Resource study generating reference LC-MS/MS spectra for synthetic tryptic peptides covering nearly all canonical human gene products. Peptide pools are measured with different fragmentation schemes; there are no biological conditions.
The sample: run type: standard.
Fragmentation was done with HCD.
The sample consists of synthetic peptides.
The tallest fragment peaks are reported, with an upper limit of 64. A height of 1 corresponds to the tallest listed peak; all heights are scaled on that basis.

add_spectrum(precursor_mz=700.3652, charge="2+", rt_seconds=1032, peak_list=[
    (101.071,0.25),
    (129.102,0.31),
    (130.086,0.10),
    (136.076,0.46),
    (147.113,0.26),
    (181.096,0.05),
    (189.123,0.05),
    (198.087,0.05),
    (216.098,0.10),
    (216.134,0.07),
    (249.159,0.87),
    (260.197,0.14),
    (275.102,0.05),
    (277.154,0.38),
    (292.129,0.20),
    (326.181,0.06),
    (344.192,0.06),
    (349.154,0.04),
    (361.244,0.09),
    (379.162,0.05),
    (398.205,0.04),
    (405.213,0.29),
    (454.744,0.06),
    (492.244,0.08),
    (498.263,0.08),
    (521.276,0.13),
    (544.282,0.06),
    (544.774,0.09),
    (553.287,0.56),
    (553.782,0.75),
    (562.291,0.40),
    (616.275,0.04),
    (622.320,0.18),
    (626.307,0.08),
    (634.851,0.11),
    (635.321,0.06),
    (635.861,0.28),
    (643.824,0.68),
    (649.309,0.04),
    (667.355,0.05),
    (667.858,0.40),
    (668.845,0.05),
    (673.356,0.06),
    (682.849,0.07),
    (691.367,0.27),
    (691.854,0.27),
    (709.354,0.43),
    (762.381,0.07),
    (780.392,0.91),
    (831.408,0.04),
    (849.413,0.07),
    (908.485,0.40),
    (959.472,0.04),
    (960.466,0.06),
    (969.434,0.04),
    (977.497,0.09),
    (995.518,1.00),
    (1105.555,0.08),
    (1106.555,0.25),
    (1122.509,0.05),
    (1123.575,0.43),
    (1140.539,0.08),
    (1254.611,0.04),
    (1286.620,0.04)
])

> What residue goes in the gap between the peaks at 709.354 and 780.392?
The observed gap, 71.038, agrees with the residue mass of alanine (A), 71.037.

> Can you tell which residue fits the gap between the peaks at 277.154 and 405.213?
A gap of 128.059 fits glutamine (Q), residue mass 128.059.

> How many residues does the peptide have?
Length: 12 residues.

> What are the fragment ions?
immonium Q 101.071
y(1)-18 129.102
y(1)-17 130.086
immonium Y 136.076
y(1) 147.113
int. QS-18 198.087
int. QS 216.098
int. SK 216.134
a(2) 249.159
y(2) 260.197
b(2) 277.154
int. YQ 292.129
int. QSK-18 326.181
int. QSK 344.192
y(3) 361.244
int. YQS 379.162
b(3) 405.213
y(8)(2+) 454.744
b(4) 492.244
y(9)(2+) 498.263
y(4) 521.276
y(10)-18(2+) 553.287
y(10)-17(2+) 553.782
y(10)(2+) 562.291
y(5) 622.320
y(11)(2+) 643.824
precursor-17(2+) 691.854
y(6) 709.354
y(7)-18 762.381
y(7) 780.392
y(8) 908.485
y(9)-18 977.497
y(9) 995.518
y(10)-18 1105.555
y(10)-17 1106.555
y(10) 1123.575
b(10) 1140.539

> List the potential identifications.
LYQSKASTC[+57.0215]TLK [very strong, 99%]

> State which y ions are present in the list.
y1, y2, y3, y4, y5, y6, y7, y8, y9, y10 and y11.